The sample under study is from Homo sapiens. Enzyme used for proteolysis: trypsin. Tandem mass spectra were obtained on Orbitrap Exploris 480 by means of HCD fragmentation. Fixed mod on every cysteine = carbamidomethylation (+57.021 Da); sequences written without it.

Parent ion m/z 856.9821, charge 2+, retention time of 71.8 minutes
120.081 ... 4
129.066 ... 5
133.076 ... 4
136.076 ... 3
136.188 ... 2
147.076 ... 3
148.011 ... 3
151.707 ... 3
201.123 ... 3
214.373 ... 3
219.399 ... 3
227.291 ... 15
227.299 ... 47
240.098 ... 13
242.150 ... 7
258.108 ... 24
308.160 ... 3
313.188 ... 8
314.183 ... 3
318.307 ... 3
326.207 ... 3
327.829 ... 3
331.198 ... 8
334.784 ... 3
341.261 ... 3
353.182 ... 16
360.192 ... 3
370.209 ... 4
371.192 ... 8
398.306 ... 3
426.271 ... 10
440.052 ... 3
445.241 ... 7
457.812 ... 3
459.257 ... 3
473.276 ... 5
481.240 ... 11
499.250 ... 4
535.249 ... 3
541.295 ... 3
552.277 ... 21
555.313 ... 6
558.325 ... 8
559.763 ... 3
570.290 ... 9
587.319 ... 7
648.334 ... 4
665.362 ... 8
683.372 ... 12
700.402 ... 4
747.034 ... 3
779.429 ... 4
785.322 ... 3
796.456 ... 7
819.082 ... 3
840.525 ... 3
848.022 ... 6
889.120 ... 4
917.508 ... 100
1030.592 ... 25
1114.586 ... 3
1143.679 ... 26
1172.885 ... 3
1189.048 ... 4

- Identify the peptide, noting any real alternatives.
  EQLQALIPYVLNPSK (confidence 0.99)

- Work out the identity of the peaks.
  136.08: immonium Y; 240.10: b(2)-H2O; 242.15: internal QL; 258.11: b(2); 313.19: y(3)-H2O; 331.20: y(3); 353.18: b(3)-H2O; 360.19: internal PYV; 370.21: internal QLQ; 371.19: b(3); 426.27: internal LQAL; 445.24: y(4); 459.26: y(8)^2+; 473.28: internal IPYV; 481.24: b(4)-H2O; 499.25: b(4); 541.30: y(5)-NH3; 552.28: b(5)-H2O; 558.33: y(5); 570.29: b(5); 587.32: internal PYVLN; 665.36: b(6)-H2O; 683.37: b(6); 779.43: b(7)-NH3; 796.46: b(7); 917.51: y(8); 1030.59: y(9); 1143.68: y(10)

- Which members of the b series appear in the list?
  b2, b3, b4, b5, b6 and b7.